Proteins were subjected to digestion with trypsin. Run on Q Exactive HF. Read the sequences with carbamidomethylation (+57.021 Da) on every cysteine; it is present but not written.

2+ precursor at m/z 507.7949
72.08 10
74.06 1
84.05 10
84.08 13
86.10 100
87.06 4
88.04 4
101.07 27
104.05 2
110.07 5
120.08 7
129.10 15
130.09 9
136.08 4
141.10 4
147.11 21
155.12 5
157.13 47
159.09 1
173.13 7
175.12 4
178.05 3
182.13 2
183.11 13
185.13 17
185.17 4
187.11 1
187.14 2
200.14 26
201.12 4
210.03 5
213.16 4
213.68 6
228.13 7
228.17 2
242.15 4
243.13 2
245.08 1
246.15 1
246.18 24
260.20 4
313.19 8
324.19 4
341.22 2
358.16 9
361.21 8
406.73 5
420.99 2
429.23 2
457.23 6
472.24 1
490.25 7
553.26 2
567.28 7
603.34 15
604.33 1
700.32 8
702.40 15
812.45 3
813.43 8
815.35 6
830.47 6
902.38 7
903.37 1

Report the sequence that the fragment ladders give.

A neutral mass of 1013.575 Da follows from the precursor at m/z 507.7949 with charge 2+.

y ions, from the C-terminus, starting at water plus a proton (19.018):
y1 147.11: +128.09 = K
y2 246.18: +99.07 = V
y3 361.21: +115.03 = D
y4 490.25: +129.04 = E
y5 603.34: +113.09 = L/I
y6 702.40: +99.06 = V
y7 830.47: +128.07 = Q
What is left from the last y ion to MH+: 184.11 = maybe A + L/I; order not shown

We read the b series from the N-terminus, starting from a proton (1.007):
b2 185.13: +184.12 = maybe A + L/I; order not shown
b3 313.19: +128.06 = Q

What the steps support is [gap 184.12]QVLEDVK; they leave the rest open. L is written for L/I.

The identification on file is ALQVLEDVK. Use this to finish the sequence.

The gap of 184.12 is AL, calculated 184.121.
Its calculated mass is 1013.576 Da, and the precursor gives 1013.575.

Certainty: 99%
Assigned peaks:
ion	m/z
y1	147.11
y2	246.18
y3	361.21
y4	490.25
y5	603.34
y6	702.40
y7	830.47
b2	185.13
b3	313.19
y1-18	129.10
y1-17	130.09
y2-18	228.17
y4-18	472.24
y7-18	812.45
y7-17	813.43
y7-18^2	406.73
a2	157.13
int. VL-28	185.17
int. QV-28	200.14
int. VL	213.16
int. QV	228.13
int. LQ	242.15
int. LE	243.13
int. ED	245.08
int. LQV	341.22
int. LED	358.16
int. VLED	457.23
immonium V	72.08
immonium E-18	84.05
immonium K-17	84.08
immonium L/I	86.10
immonium D	88.04
immonium Q	101.07